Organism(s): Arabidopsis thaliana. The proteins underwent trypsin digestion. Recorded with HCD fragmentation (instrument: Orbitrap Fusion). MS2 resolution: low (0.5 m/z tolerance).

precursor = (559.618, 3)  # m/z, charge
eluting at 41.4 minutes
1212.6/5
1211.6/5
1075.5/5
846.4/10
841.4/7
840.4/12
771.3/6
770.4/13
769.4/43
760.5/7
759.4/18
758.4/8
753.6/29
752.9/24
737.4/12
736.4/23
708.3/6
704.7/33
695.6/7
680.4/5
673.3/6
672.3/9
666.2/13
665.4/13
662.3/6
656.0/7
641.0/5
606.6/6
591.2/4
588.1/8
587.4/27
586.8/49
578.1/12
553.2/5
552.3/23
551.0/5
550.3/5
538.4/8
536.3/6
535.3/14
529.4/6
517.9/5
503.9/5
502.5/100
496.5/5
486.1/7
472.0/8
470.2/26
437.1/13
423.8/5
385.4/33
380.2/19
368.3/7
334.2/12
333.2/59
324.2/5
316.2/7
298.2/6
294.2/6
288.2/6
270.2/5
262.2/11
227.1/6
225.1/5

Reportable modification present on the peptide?
Nope.

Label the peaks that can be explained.
y(2) at 333.2 | y(4) at 535.3 | y(5) at 672.3 | y(6) at 769.4 | y(6)^2 at 385.4 | y(7) at 840.4 | y(10)^2 at 578.1 | y(12)^2 at 656.0 | y(13)^2 at 704.7 | y(13)^3 at 470.2 | y(14)^2 at 752.9 | y(14)^3 at 502.5 | b(3) at 270.2 | b(6)^2 at 262.2 | y(2)-17 at 316.2 | y(4) isotope at 536.3 | y(6) isotope at 770.4 | y(7) isotope at 841.4

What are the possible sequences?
{"TAPPVGNSLAPHSDWK": "99%"}